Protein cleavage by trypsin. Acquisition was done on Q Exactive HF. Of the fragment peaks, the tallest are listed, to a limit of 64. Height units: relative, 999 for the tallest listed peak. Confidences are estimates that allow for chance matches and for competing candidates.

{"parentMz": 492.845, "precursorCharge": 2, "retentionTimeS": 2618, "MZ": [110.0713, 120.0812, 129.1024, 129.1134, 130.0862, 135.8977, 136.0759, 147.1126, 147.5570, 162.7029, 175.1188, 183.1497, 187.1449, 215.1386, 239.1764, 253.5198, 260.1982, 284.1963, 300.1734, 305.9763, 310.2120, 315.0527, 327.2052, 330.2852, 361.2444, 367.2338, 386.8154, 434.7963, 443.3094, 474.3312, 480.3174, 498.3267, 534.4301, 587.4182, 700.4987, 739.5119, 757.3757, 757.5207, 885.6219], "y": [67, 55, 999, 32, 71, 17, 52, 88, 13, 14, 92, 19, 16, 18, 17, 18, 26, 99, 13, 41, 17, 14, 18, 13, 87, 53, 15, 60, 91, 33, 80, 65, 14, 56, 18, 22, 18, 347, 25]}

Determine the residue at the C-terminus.
Lysine, written K.

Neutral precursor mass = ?
983.675 Da, which is the difference m/z − 1.00728 multiplied by 2.

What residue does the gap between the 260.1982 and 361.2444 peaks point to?
Delta = 101.0462; match: threonine (T) (residue mass 101.0477).

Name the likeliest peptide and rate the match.
1. VKGLILTLK: 99%

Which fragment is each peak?
147.1126: y1, 260.1982: y2, 361.2444: y3, 474.3312: y4, 587.4182: y5, 700.4987: y6, 757.5207: y7, 885.6219: y8, 443.3094: y8(2+), 129.1024: y1-H2O, 130.0862: y1-NH3, 739.5119: y7-H2O, 434.7963: y8-NH3(2+), 284.1963: GLI internal